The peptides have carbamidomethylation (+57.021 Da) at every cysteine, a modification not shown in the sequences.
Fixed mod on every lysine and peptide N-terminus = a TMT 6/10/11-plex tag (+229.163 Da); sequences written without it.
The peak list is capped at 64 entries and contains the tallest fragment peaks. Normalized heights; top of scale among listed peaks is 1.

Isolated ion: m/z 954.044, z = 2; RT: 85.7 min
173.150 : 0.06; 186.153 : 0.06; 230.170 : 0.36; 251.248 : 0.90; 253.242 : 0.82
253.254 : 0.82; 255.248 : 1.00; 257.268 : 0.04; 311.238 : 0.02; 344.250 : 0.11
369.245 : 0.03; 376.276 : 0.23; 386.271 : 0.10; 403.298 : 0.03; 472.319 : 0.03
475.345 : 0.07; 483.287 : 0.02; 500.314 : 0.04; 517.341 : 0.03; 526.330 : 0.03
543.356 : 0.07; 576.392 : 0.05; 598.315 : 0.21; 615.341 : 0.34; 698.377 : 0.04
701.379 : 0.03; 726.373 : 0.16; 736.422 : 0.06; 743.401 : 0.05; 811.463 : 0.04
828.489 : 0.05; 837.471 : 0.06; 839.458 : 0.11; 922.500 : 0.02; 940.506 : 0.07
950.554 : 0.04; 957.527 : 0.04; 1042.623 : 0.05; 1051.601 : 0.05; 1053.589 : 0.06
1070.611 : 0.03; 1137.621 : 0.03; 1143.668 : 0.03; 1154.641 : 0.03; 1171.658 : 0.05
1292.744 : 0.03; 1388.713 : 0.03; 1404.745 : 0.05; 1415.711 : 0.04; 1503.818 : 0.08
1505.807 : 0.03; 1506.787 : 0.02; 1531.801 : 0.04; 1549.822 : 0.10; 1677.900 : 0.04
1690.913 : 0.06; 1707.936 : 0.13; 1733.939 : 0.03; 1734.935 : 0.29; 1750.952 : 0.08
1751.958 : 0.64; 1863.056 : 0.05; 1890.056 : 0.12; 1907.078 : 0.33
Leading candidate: RNDQITLTCTVK
Confidence: secure, 99%
PTMs: only the fixed ones; Monoisotopic mass: 1906.0712 Da; Share of listed intensity explained: 33%; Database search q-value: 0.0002; Protein match: Ig-like domain-containing protein (MGAL_10B075943, A0A8B6EV46); Protein's organism: Mytilus galloprovincialis; Observed mass: 1906.073 Da; Residues whose order the peaks leave open: none
Labelled peaks: {"376.276": "y1", "475.345": "y2", "576.392": "y3", "736.422": "y4", "837.471": "y5", "950.554": "y6", "1051.601": "y7", "1292.744": "y9", "386.271": "b1", "500.314": "b2", "615.341": "b3", "743.401": "b4", "957.527": "b6", "1070.611": "b7", "1171.658": "b8", "1531.801": "b11", "483.287": "b2-NH3", "598.315": "b3-NH3", "726.373": "b4-NH3", "839.458": "b5-NH3", "940.506": "b6-NH3", "1053.589": "b7-NH3", "1154.641": "b8-NH3", "1415.711": "b10-NH3", "472.319": "a2", "1042.623": "a7", "1143.668": "a8", "1503.818": "a11", "1907.078": "precursor", "230.170": "whole tag"}

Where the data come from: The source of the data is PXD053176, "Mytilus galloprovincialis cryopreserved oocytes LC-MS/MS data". The sample derives from Mytilus galloprovincialis. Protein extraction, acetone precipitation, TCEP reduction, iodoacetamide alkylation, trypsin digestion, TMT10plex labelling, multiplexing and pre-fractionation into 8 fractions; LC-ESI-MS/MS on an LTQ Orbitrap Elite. Sample conditions: material: oocytes; multiplexed conditions: seawater control, DMSO 1.5 M, ethylene glycol 1.5 M, each cryoprotectant with flash freezing or monitored slow freezing; fraction: 5. Proteins were proteolysed with trypsin. Data were collected on LTQ Orbitrap Elite.